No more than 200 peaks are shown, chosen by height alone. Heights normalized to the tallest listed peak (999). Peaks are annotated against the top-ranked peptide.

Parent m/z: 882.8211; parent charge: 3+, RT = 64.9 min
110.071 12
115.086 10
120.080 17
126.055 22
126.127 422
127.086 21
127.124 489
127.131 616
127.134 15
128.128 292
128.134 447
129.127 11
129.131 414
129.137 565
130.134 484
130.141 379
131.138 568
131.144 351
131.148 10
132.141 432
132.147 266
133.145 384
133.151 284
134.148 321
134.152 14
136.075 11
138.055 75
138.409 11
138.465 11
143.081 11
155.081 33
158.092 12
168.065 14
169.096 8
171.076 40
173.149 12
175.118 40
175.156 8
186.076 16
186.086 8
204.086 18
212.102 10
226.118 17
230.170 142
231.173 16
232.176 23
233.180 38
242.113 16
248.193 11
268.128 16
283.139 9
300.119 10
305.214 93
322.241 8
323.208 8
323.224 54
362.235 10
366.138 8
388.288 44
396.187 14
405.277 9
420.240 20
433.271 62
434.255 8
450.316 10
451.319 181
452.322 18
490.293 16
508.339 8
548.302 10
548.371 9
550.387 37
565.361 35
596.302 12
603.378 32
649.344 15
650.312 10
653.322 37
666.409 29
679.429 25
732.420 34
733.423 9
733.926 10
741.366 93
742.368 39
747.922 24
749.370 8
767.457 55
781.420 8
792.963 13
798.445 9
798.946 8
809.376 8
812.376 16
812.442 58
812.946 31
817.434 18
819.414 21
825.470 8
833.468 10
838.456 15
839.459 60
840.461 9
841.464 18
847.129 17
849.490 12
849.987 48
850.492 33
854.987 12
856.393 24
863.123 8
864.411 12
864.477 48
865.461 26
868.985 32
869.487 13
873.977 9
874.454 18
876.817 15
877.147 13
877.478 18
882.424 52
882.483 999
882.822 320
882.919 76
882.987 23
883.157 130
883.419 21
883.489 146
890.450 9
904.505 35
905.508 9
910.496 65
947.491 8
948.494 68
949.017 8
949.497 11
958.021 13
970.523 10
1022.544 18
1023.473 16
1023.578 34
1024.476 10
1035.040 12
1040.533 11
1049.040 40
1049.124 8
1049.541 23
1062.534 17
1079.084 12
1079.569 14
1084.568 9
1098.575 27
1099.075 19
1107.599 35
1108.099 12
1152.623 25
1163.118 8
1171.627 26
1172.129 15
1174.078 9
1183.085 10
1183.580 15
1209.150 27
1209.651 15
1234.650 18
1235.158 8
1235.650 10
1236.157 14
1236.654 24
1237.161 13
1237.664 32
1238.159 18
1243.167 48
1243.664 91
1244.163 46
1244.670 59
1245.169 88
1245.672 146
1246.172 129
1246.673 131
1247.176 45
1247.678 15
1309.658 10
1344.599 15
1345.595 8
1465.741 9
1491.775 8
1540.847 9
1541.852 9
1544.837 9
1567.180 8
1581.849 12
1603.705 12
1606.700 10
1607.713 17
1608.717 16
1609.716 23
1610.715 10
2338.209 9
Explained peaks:
451.319	y1
550.387	y2
679.429	y3
839.459	y4
910.496	y5
1023.578	y6
1152.623	y7
792.963	y8 2+
849.987	y9 2+
958.021	y11 2+
1022.544	y12 2+
1079.084	y13 2+
1107.599	y14 2+
433.271	b1
490.293	b2
603.378	b3
732.420	b4
833.468	b5
948.494	b6
1062.534	b7
747.922	b8 2+
812.442	b9 2+
868.985	b10 2+
904.505	b11 2+
1049.040	b13 2+
1098.575	b14 2+
949.017	y11-H2O 2+
1040.533	b13-NH3 2+
405.277	a1
876.817	precursor-H2O 3+
882.822	precursor 3+
305.214	intact tag
126.127	reporter
127.124	reporter
127.131	reporter
127.134	reporter
128.128	reporter
128.134	reporter
129.127	reporter
129.131	reporter
129.137	reporter
130.134	reporter
130.141	reporter
131.138	reporter
131.144	reporter
131.148	reporter
132.141	reporter
132.147	reporter
133.145	reporter
133.151	reporter
134.148	reporter
134.152	reporter
452.322	y1 M+1
733.423	b4 M+1
812.946	b9 2+ M+1
840.461	y4 M+1
850.492	y9 2+ M+1
869.487	b10 2+ M+1
877.147	precursor-H2O 3+ M+1
877.478	precursor-H2O 3+ M+2
883.157	precursor 3+ M+1
883.489	precursor 3+ M+2
949.497	b6 M+1
1049.541	b13 2+ M+1
1099.075	b14 2+ M+1
1108.099	y14 2+ M+1
Candidate peptides: {"[+304.2071]-QGLETDNK[+304.2071]ELAC[+57.0215]EVK[+304.2071]": 0.99}
Calculated mass: 2645.4516 Da; Mass error: -3.8 ppm; Intensity explained: 68%; Backbone bonds with an ion: 14 of 14; Precursor neutral mass: 2645.441 Da

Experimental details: Sample from Homo sapiens. The protease here was trypsin. Mass spectrometer: Orbitrap Exploris 480. Fragmentation method: HCD.